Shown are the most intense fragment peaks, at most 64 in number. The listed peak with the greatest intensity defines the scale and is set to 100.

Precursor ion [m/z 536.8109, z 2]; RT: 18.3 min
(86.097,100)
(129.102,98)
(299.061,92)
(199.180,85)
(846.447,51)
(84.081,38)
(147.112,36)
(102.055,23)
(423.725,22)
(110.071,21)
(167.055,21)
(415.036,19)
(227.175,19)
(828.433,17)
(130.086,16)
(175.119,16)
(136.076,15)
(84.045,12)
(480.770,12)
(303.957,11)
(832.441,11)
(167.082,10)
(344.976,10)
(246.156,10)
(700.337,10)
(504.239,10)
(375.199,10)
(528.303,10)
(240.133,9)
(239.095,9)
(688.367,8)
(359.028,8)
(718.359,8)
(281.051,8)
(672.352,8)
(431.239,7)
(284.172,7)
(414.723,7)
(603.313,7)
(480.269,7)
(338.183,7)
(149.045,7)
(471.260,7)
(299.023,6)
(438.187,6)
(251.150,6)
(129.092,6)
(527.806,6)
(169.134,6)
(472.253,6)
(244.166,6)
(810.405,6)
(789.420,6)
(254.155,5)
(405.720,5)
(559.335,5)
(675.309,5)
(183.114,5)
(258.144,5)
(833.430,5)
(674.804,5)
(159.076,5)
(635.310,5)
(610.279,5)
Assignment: LIGTEKFHK, 0.99
Formula: C50H81N13O13; Error: -0.4 ppm; Intensity explained: 61%; Backbone bonds with an ion: 8 of 8; Protein match: Titin (Ttn, A2ASS6); Position in protein: 18546-18554; Species: Mus musculus; Precursor neutral mass: 1071.607 Da; Residues the ladder does not order: none
Interpreted peaks:
mz,ion
84.045,imm. E-18
84.081,imm. K-17
86.097,imm. L/I
102.055,imm. E
110.071,imm. H
129.102,y1-18
130.086,y1-17
147.112,y1
159.076,int(GT)
199.180,a2
227.175,b2
240.133,int(EK-18)
258.144,int(EK)
284.172,y2
414.723,y7-18(2+)
423.725,y7(2+)
431.239,y3
471.260,y8-18(2+)
480.269,y8(2+)
527.806,precursor-18(2+)
528.303,precursor-17(2+)
559.335,y4
688.367,y5
789.420,y6
828.433,y7-18
846.447,y7

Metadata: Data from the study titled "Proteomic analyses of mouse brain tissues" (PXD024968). Material from Mus musculus was analysed. Protease used: trypsin. The mass spectrometer used was Q Exactive HF, with HCD as the fragmentation method.